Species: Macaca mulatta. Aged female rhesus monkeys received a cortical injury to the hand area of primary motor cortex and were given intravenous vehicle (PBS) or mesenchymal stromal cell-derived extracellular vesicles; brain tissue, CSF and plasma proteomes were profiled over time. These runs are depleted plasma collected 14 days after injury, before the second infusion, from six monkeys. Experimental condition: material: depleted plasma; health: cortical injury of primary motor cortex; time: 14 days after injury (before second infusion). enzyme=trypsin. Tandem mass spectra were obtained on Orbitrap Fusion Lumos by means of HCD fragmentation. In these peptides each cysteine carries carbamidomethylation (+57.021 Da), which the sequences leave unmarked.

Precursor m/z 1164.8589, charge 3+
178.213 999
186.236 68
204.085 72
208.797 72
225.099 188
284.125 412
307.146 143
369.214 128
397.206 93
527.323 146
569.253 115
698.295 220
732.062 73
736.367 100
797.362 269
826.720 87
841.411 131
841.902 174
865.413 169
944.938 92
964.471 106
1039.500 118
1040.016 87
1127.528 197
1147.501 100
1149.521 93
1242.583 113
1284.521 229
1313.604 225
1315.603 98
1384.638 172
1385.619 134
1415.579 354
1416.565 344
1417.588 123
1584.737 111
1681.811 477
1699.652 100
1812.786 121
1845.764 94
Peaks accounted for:
mz,ion
307.15,y2 +CK
736.37,y6
865.41,y7 +E
964.47,y8 +V
1127.53,y9 +Y
1242.58,y10 +D
1313.60,y11 +A
1384.64,y12 +A
1584.74,y14 +SL
1681.81,y15 +P
841.41,y15²⁺
1039.50,y19²⁺
225.10,b2 +SH
569.25,b5 +CLA
698.30,b6 +E
797.36,b7 +V
1284.52,b11
1415.58,b12 +M
284.13,internal-PAD
369.21,internal-PSLA
397.21,internal-PADL
Candidate: SHCLAEVENDEMPADLPSLAADYVESKDVCK
Assignment confidence: near certain, 99%
Competing matches: none in contention
Molecular formula: C146H230N38O55S3; Precursor error: +0.5 ppm; Backbone bonds with an ion: 16 of 30; Precursor neutral mass: 3491.555 Da; Residues the ladder does not order: S1-H2, C3-A5, E8-E11, P13-L16, S18-L19, S26-V29, C30-K31